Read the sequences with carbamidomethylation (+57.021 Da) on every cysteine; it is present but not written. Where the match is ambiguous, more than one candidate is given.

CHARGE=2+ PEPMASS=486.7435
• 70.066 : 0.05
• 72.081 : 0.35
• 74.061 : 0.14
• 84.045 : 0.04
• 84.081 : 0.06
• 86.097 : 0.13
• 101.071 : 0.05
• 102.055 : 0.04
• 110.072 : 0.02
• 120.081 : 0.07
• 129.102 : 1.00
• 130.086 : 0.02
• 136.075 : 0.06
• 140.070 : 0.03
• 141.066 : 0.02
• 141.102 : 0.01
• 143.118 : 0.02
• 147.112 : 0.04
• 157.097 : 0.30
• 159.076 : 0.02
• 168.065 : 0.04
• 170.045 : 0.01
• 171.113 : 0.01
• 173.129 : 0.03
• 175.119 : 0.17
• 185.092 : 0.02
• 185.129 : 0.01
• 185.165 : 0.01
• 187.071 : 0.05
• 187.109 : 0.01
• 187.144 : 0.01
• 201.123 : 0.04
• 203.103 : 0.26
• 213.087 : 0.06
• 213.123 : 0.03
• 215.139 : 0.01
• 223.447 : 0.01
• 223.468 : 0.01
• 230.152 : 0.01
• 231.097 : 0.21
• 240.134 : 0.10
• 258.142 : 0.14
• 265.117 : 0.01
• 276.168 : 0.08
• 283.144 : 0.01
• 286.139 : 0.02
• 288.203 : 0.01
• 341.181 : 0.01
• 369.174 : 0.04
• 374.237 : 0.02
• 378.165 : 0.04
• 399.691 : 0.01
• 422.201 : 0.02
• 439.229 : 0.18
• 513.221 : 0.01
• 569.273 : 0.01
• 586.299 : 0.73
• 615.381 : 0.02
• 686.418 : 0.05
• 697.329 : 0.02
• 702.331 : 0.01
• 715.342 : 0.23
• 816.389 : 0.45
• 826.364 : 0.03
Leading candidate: GVTEFYTR - 99%
Calculated mass: 971.4712 Da
Matched intensity: 84%
Backbone bonds with an ion: 6 of 7
Precursor neutral mass: 971.472 Da
Matched peaks:
ion	m/z
immonium V	72.08
immonium T	74.06
immonium E-H2O	84.05
immonium E	102.06
immonium F	120.08
a2	129.10
immonium Y	136.08
b2	157.10
int VT-CO	173.13
y1	175.12
int VT	201.12
int TE-CO	203.10
int TE-H2O	213.09
a3	230.15
int TE	231.10
b3-H2O	240.13
b3	258.14
int YT	265.12
y2	276.17
b4-H2O	369.17
int TEF	378.17
y6-H2O 2+	399.69
y3-NH3	422.20
y3	439.23
y4-NH3	569.27
y4	586.30
y5	715.34
y6	816.39

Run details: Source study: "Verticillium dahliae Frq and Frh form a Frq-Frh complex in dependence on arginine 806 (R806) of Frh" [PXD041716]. Sampled organism(s): Verticillium dahliae JR2. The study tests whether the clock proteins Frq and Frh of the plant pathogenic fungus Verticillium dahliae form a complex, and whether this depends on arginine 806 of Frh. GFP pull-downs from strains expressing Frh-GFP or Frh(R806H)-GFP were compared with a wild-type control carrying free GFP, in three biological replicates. The sample: strain: JR2; material: mycelium; medium: simulated xylem medium; time: 2 days; extract: GFP pull-down eluate. Peptides were generated by digestion with trypsin. Tandem mass spectra were obtained on Q Exactive HF. Where isotope peaks gave a fragment's charge, it was converted to its singly charged m/z.